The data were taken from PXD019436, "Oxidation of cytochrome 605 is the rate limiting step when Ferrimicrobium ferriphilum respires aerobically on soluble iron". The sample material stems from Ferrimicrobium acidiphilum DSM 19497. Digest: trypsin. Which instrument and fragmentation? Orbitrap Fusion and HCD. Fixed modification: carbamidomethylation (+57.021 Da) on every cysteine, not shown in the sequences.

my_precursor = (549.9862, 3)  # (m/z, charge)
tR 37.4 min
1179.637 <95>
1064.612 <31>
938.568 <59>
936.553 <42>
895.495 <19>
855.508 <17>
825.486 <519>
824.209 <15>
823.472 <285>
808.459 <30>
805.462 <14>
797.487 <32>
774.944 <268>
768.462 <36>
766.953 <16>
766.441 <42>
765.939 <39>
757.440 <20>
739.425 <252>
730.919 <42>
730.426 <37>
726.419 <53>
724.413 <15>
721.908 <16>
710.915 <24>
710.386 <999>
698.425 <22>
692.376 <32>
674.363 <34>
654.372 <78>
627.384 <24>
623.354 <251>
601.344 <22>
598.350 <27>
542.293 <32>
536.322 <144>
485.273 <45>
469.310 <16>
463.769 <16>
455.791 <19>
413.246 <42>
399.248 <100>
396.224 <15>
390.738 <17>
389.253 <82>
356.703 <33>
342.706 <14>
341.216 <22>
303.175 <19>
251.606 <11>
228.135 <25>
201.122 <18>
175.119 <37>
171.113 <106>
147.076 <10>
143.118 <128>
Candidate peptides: {"VAGLKDQLLSSFTIR": "secure"}
Matched intensity: 87%
Source protein: Polyphosphate kinase (ppk, A0A0D8FYC9)
Location: 70-84
Species: Ferrimicrobium acidiphilum
Assignments:
175.119: y1
389.253: y3
536.322: y4
623.354: y5
710.386: y6
823.472: y7
936.553: y8
1064.612: y9
1179.637: y10
654.372: y11^2
710.915: y12^2
739.425: y13^2
774.944: y14^2
171.113: b2
228.135: b3
341.216: b4
469.310: b5
356.703: b7^2
825.486: b8
413.246: b8^2
938.568: b9
303.175: y5-H2O^2
692.376: y6-H2O
805.462: y7-H2O
730.426: y13-H2O^2
730.919: y13-NH3^2
765.939: y14-H2O^2
808.459: b8-NH3
143.118: a2
797.487: a8
201.122: internal-LS
485.273: internal-LKDQ
766.441: y14-H2O^2 isotope